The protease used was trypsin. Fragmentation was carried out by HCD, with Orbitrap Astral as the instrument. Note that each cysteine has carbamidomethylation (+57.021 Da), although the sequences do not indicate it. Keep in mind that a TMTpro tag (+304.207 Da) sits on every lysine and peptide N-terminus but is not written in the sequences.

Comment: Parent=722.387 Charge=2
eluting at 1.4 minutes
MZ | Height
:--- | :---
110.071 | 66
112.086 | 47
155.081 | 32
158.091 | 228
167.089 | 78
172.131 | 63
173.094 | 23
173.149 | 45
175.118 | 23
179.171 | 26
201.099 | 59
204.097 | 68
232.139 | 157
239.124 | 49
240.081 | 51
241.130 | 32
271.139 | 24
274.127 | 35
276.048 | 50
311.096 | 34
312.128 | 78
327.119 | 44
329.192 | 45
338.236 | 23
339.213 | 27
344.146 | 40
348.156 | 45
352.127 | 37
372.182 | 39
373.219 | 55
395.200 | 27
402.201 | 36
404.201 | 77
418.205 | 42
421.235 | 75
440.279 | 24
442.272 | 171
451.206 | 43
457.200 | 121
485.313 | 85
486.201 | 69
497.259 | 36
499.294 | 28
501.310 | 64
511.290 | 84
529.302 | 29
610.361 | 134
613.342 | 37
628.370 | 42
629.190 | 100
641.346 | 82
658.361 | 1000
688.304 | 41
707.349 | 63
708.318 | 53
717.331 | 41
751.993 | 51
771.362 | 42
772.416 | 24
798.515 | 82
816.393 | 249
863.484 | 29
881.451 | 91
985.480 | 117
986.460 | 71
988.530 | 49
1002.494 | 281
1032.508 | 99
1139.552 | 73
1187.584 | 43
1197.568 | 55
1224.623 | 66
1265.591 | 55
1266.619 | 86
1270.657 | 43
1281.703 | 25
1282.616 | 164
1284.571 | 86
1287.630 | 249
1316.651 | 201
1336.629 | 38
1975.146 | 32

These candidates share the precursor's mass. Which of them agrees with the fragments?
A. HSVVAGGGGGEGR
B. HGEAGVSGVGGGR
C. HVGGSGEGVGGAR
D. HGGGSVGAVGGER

Result: A, HSVVAGGGGGEGR.

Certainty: very high, 99%
Fragment assignments: 1002.494 (y12), 816.393 (y10), 158.091 (y1-NH3), 442.272 (b1), 232.139 (y2), 610.361 (b3-H2O), 511.290 (b2-H2O), 110.071 (imm H), 501.310 (a2), 112.086 (imm R-NH3), 628.370 (b3), 418.205 (y4), 717.331 (y9), 529.302 (b2), 175.118 (y1)